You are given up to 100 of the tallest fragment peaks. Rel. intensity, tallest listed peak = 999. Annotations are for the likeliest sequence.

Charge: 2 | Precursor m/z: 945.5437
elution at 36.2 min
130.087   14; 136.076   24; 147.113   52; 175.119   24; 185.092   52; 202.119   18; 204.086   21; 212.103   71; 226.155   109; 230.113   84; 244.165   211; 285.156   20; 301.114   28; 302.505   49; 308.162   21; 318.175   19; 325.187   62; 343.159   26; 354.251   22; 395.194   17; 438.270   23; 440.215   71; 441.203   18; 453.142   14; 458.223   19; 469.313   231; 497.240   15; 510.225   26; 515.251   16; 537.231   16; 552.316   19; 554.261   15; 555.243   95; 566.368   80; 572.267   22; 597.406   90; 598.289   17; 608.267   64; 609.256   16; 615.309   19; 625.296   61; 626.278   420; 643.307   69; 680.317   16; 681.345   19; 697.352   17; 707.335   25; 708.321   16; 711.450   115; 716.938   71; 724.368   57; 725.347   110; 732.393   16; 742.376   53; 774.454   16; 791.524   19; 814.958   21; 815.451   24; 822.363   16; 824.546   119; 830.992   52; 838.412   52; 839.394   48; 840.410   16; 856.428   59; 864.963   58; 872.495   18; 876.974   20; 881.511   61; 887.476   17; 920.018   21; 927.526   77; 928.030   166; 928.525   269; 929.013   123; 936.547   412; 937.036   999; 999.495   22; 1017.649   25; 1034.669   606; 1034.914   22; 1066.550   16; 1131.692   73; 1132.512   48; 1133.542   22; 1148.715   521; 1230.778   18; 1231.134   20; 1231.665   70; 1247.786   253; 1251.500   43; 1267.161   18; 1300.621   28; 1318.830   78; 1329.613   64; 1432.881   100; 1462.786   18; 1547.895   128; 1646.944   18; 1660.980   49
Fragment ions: {"937.036": "precursor-17^2", "1034.669": "y9", "1148.715": "y10", "626.278": "b6-17", "936.547": "precursor-18^2", "1247.786": "y11", "469.313": "y4", "244.165": "y2", "1547.895": "y14", "824.546": "y7", "711.450": "y6", "725.347": "b7-17", "226.155": "y2-18", "1432.881": "y13", "555.243": "b5-17", "597.406": "y5", "230.113": "b2", "566.368": "int PILNK", "1318.830": "y12", "1131.692": "y10-17", "716.938": "y13^2", "212.103": "b2-18", "440.215": "b4-18", "643.307": "b6", "325.187": "b3-18", "625.296": "b6-18", "881.511": "y16^2", "856.428": "b8", "724.368": "b7-18", "742.376": "b7", "830.992": "y15^2", "838.412": "b8-18", "147.113": "y1", "1660.980": "y15", "839.394": "b8-17", "301.114": "int DNA", "343.159": "int LDN", "1017.649": "y9-17", "815.451": "b15-17^2", "438.270": "int NPIL", "354.251": "y3-18", "572.267": "b5", "814.958": "b15-18^2", "285.156": "int NAV", "458.223": "b4", "615.309": "a6", "441.203": "b4-17", "202.119": "a2", "1646.944": "b15", "1230.778": "y11-17", "872.495": "b16^2", "1066.550": "b10", "774.454": "y14^2", "554.261": "b5-18", "130.087": "y1-17"}
Interpretation: QTLDNAVNPILNKPKPK
Conf.: firm, 99%
Formula: C84H144N24O25 | Theoretical neutral mass: 1889.0734 Da | Precursor mass error: -0.3 ppm | Explained intensity: 78% | Bond coverage: 14 of 16 | Observed mass: 1889.073 Da | Order taken from the database: P9-I10, P14-K15

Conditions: Source species: Nasonia vitripennis. Digestion was done with trypsin. Data were collected on Q Exactive HF.